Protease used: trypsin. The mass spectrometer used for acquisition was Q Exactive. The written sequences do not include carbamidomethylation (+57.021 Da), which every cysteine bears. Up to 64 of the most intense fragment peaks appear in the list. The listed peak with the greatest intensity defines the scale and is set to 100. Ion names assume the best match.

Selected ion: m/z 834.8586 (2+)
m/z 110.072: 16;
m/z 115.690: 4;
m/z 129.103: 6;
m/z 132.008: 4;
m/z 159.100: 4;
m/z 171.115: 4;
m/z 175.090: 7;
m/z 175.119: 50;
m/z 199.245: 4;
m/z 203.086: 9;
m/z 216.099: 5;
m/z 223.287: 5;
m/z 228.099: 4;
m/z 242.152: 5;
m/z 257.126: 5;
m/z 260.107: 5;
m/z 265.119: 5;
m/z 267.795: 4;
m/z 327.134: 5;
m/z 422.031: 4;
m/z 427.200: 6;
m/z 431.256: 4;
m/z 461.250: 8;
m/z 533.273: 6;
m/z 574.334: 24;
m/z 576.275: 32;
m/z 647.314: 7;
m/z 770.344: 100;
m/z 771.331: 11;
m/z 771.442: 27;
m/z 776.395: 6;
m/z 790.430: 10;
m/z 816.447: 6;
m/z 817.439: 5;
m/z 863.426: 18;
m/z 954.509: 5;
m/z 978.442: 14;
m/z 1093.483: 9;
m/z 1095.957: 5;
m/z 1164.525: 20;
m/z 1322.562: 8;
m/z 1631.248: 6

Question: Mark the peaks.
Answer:
y1 +R: 175.12
y4 +ATN: 461.25
y5 +L: 574.33
y7 +SD: 776.40
y8 +S: 863.43
y10 +DD: 1093.48
y11 +A: 1164.53
b2 +MA: 203.09
b3 +G: 260.11
a2: 175.09
AGS internal: 216.10

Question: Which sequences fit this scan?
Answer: MAGSSAADDSSDLATNR, probability 99%

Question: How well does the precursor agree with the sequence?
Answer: Since the calculated m/z is 834.8601, the error works out to -1.8 ppm.